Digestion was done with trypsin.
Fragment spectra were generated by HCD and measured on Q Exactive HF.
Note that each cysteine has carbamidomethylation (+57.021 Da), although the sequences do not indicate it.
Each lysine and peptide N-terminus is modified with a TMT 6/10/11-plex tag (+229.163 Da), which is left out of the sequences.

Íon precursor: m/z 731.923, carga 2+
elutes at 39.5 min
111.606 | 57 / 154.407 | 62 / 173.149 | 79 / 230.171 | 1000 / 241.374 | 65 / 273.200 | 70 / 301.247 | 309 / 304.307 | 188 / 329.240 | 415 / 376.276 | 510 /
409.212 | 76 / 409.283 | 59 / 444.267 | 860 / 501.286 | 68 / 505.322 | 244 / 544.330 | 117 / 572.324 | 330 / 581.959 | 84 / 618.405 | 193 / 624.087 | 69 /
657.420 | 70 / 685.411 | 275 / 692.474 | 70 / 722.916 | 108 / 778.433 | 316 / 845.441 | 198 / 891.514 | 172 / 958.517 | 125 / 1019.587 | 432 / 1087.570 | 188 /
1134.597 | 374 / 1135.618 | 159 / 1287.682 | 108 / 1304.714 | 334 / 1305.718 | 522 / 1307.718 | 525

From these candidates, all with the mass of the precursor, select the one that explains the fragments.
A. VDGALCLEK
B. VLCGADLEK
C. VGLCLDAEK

Best fit: A
Match counts for b and y ions: 15 for A, 8 for B and 6 for C.

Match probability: 99%
Peak identities: whole tag = 230.17, a1 = 301.25, b1 = 329.24, y1 = 376.28, b2 = 444.27, b3 = 501.29, y2 = 505.32, a4 = 544.33, b4 = 572.32, y3 = 618.41, b5 = 685.41, prec-H2O++ = 722.92, y4 = 778.43, b6 = 845.44, y5 = 891.51, b7 = 958.52, y7 = 1019.59, b8 = 1087.57, y8 = 1134.60